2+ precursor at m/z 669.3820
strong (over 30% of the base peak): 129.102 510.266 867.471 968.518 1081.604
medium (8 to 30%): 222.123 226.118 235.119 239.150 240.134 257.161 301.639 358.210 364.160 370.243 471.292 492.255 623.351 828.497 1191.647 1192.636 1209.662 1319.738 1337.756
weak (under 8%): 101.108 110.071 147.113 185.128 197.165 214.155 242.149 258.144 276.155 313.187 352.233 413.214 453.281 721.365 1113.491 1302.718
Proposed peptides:
1) KQITPFLPHEK 0.99
PTMs: none
Calculated monoisotopic mass: 1336.7503 Da
Precursor mass error: -0.7 ppm
Matched intensity: 89%
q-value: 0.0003
Organism: Xenopus laevis
Observed mass: 1336.749 Da
Order not fixed by the main ion series: P5-F6
Interpreted peaks: 147.11 y1, 276.16 y2, 413.21 y3, 510.27 y4, 623.35 y5, 867.47 y7, 968.52 y8, 1081.60 y9, 1209.66 y10, 257.16 b2, 370.24 b3, 471.29 b4, 358.21 b6++, 828.50 b7, 1191.65 b10, 129.10 y1-H2O, 258.14 y2-H2O, 492.26 y4-H2O, 1192.64 y10-NH3, 239.15 b2-H2O, 240.13 b2-NH3, 352.23 b3-H2O, 453.28 b4-H2O, 101.11 a1, 1337.76 precursor, 214.16 int. QI-CO, 235.12 int. PH, 242.15 int. QI, 364.16 int. PHE, 721.37 int. PFLPHE, 110.07 immonium H

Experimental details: Source species: Xenopus laevis. The study characterises the protein composition of calvaria (frontoparietal) bone from metamorphic Xenopus laevis tadpoles, to compare variation between sister proteins produced by gene duplication. Bone matrix proteins were extracted sequentially with guanidine (E1) and then EDTA (E2) and analysed by shotgun proteomics. Experimental condition: material: calvaria bone (frontoparietal); time: stage NF60 (metamorphic tadpole). The protein sample was treated with trypsin for digestion. Instrument | Q Exactive HF-X. Note that fragments of known charge are reported as if singly charged.